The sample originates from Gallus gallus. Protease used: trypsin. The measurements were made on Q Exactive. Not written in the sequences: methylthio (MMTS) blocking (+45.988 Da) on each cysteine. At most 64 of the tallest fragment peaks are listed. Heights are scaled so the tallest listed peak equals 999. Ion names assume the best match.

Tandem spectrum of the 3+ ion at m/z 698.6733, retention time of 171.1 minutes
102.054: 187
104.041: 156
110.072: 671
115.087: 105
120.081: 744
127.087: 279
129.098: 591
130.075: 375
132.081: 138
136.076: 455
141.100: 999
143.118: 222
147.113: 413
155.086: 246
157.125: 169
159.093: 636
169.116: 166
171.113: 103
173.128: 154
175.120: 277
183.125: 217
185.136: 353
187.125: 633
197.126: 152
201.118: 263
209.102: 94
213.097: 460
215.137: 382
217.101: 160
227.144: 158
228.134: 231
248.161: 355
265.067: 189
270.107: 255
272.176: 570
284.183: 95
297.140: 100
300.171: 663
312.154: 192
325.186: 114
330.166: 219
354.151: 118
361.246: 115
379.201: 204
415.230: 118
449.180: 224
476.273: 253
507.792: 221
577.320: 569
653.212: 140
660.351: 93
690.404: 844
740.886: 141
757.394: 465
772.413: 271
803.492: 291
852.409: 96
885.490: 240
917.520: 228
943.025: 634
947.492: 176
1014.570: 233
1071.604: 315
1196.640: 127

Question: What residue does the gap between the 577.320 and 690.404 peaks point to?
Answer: The gap is 113.084, which matches leucine or isoleucine (L/I), residue mass 113.084.

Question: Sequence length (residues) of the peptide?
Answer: The peptide has 19 residues.

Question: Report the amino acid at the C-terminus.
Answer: K, lysine.

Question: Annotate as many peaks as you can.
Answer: 120.08: immonium F; 147.11: y1; 159.09: immonium W; 248.16: y2; 270.11: GPD internal; 272.18: a2; 300.17: b2; 312.15: LTD-H2O internal; 325.19: PNI internal; 330.17: LTD internal; 361.25: y3; 476.27: y4; 507.79: y9^2+; 577.32: y5; 690.40: y6; 740.89: y15-H2O^2+; 803.49: y7; 917.52: y8; 1071.60: y10

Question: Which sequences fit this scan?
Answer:
1) IWCFGPDGTGPNILTDITK (confidence 99%)